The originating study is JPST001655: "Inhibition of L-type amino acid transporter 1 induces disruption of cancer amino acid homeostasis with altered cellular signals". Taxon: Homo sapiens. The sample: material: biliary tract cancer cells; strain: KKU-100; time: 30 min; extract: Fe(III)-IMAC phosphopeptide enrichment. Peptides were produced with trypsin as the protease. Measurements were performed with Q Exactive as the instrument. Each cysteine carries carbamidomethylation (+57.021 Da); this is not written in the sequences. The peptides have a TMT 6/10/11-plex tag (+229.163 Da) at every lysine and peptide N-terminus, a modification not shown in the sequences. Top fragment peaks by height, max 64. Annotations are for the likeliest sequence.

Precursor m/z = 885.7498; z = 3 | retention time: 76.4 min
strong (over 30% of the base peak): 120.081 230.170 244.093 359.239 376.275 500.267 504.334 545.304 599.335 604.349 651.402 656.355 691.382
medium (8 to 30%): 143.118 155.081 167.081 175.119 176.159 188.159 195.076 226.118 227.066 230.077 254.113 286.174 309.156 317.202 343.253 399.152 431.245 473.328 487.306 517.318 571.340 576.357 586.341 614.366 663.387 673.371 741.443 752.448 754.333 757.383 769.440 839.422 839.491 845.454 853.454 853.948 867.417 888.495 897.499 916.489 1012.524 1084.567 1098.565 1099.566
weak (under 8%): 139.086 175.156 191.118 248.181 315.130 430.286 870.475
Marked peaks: y1+ +K = 376.275, y2+ +Q = 504.334, y3+ +F = 651.402, y4+ +T = 752.448, y8+ = 1098.565, b1+ +S = 317.202, b2+ +N = 431.245, b5+ +S(+79.97)VG = 754.333, b6+ +I = 867.417, y2-NH3+ = 487.306, b3-H3PO4+ = 500.267, b4-H3PO4+ = 599.335, b5-H3PO4+ = 656.355, b6-H3PO4+ = 769.440, b7-H3PO4+ = 897.499, b8-H3PO4+ = 1012.524, a6+ = 839.422, internal QDA = 315.130, imm F = 120.081, whole tag = 230.170, y8+ iso1 = 1099.566
Ranked matches:
- SNS(+79.97)VGIQDAFNDGSDSTFQK (prob. 0.99)
Mods: phosphorylation on S3 | Theoretical neutral mass: 2654.2267 Da | Share of listed intensity explained: 47% | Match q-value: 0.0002 | From protein: AT-rich interactive domain-containing protein 1A (ARID1A, O14497) | Species: Homo sapiens | Measured neutral mass: 2654.228 Da | Stretches of unproven order: S3-G5, Q7-D12, G13-S16